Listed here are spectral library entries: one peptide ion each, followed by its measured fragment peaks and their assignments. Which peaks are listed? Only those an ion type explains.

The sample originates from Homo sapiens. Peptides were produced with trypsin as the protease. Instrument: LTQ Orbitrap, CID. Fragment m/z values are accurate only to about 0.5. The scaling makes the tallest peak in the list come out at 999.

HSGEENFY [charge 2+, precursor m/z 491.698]
mz:182.0 ab:240 assignment:y1; mz:329.1 ab:68 assignment:y2; mz:401.3 ab:181 assignment:b7++; mz:411.1 ab:79 assignment:b4
mz:540.1 ab:63 assignment:b5; mz:555.1 ab:54 assignment:y4-NH3; mz:654.2 ab:211 assignment:b6; mz:655.3 ab:24 assignment:b6 iso1
mz:783.2 ab:49 assignment:b7-H2O; mz:801.2 ab:999 assignment:b7; mz:802.2 ab:190 assignment:b7 iso1
Reliability: 0.98

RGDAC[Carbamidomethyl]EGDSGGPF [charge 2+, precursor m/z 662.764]
mz:263.1 ab:465 assignment:y2; mz:320.1 ab:95 assignment:y3; mz:329.1 ab:50 assignment:b3; mz:377.2 ab:54 assignment:y4
mz:400.1 ab:57 assignment:b4; mz:446.2 ab:28 assignment:y5-H2O; mz:464.2 ab:90 assignment:y5; mz:465.3 ab:18 assignment:y5 iso1
mz:560.2 ab:150 assignment:b5; mz:580.2 ab:101 assignment:b12++; mz:618.2 ab:44 assignment:y7-H2O; mz:619.1 ab:19 assignment:y7-H2O iso1
mz:636.1 ab:94 assignment:y7; mz:689.3 ab:257 assignment:b6; mz:690.3 ab:66 assignment:b6 iso1; mz:746.3 ab:78 assignment:b7
mz:765.2 ab:66 assignment:y8; mz:766.3 ab:24 assignment:y8 iso1; mz:861.3 ab:388 assignment:b8; mz:862.4 ab:134 assignment:b8 iso1
mz:925.3 ab:43 assignment:y9; mz:926.5 ab:18 assignment:y9 iso1; mz:930.3 ab:45 assignment:b9-H2O; mz:948.3 ab:243 assignment:b9
mz:949.3 ab:83 assignment:b9 iso1; mz:987.3 ab:43 assignment:b10-H2O; mz:1005.3 ab:267 assignment:b10; mz:1006.4 ab:103 assignment:b10 iso1
mz:1044.4 ab:169 assignment:b11-H2O; mz:1062.3 ab:999 assignment:b11; mz:1063.3 ab:406 assignment:b11 iso1
Reliability: 0.99

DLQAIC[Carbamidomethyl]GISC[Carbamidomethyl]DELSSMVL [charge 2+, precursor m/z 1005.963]
mz:428.2 ab:36 assignment:b4; mz:541.3 ab:113 assignment:b5; mz:701.3 ab:34 assignment:b6; mz:853.3 ab:44 assignment:b8-H2O
mz:871.3 ab:415 assignment:b8; mz:940.5 ab:999 assignment:b9-H2O; mz:941.7 ab:12 assignment:b9-H2O iso1; mz:958.4 ab:32 assignment:b9
mz:1118.4 ab:14 assignment:b10; mz:1122.4 ab:35 assignment:y10-H2O; mz:1140.3 ab:495 assignment:y10; mz:1141.4 ab:122 assignment:y10 iso1
mz:1310.4 ab:49 assignment:y12; mz:1311.6 ab:26 assignment:y12 iso1; mz:1362.4 ab:21 assignment:b12; mz:1470.5 ab:241 assignment:y13
mz:1471.5 ab:111 assignment:y13 iso1; mz:1475.5 ab:84 assignment:b13; mz:1476.6 ab:36 assignment:b13 iso1; mz:1562.6 ab:46 assignment:b14
mz:1563.6 ab:13 assignment:b14 iso1; mz:1583.6 ab:29 assignment:y14; mz:1631.6 ab:22 assignment:b15-H2O; mz:1654.7 ab:26 assignment:y15
mz:1655.7 ab:14 assignment:y15 iso1; mz:1780.6 ab:42 assignment:b16; mz:1781.7 ab:31 assignment:b16 iso1
Reliability: 0.99